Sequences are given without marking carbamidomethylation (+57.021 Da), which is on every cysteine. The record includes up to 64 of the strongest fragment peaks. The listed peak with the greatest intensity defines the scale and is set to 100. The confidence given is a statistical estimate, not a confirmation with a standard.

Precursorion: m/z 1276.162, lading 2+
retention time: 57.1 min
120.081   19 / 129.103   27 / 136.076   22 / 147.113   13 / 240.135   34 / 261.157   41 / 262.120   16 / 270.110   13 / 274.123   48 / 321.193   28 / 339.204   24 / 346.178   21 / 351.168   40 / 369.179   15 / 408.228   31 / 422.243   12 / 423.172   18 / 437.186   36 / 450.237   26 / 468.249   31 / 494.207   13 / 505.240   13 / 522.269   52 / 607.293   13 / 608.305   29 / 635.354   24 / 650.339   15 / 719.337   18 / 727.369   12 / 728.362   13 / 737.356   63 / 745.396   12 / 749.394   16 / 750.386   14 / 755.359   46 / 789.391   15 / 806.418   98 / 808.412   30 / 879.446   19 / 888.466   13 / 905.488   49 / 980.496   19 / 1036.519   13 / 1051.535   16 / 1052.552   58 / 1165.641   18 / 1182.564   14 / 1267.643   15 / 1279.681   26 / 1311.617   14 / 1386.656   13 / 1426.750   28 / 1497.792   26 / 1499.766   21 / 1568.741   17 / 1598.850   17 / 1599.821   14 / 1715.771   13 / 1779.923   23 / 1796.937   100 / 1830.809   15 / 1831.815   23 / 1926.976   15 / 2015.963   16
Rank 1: (-17.03)-QKVEGTEPTTAFNLFVGNLNFNK
Chance of being right: 90%
Theoretical neutral mass: 2550.2755 Da
From protein: Nucleolin (NCL, P19338)
Protein's organism: Homo sapiens
Measured neutral mass: 2550.309 Da
Order not fixed by the main ion series: Q1-K2, G5-E7, P8-T9
Explained peaks: 147.113: y1, 261.157: y2, 408.228: y3, 522.269: y4, 635.354: y5, 749.394: y6, 806.418: y7, 905.488: y8, 1052.552: y9, 1165.641: y10, 1279.681: y11, 1426.750: y12, 1497.792: y13, 1598.850: y14, 1796.937: y16, 240.135: b2, 339.204: b3, 468.249: b4, 755.359: b7, 1386.656: b13, 129.103: y1-H2O, 505.240: y4-NH3, 789.391: y7-NH3, 888.466: y8-NH3, 1779.923: y16-NH3, 321.193: b3-H2O, 450.237: b4-H2O, 608.305: b6-H2O, 737.356: b7-H2O, 727.369: a7, 1267.643: p-NH3²⁺, 262.120: internal FN, 120.081: Imm-F
Another precursor seems to contribute: LCYVALDFEQEMATAASSSSLEK/2 at m/z 1275.60, with 274.123: b2, 437.186: b3, 607.293: b5, 650.339: y6, 808.412: y8, 879.446: y9, 980.496: y10, 1051.535: y11, 1182.564: y12, 1311.617: y13, 1830.809: y17

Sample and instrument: The sample under study is from Homo sapiens. Affinity purification-mass spectrometry to identify proteins interacting with the m6A demethylase ALKBH5. HA-tagged ALKBH5 was expressed in human 293T cells, and nuclear extracts were purified with anti-HA antibody. Recorded for this sample: strain: HEK293T; material: nuclear extract; genotype: overexpression of HA-tagged ALKBH5; treatment: anti-HA affinity purification (bait HA-ALKBH5); medium: DMEM with 10% fetal bovine serum; extract: anti-HA immunoprecipitate, in-gel. Protease: trypsin. Peptides were fragmented with HCD and the spectra were recorded on Q Exactive.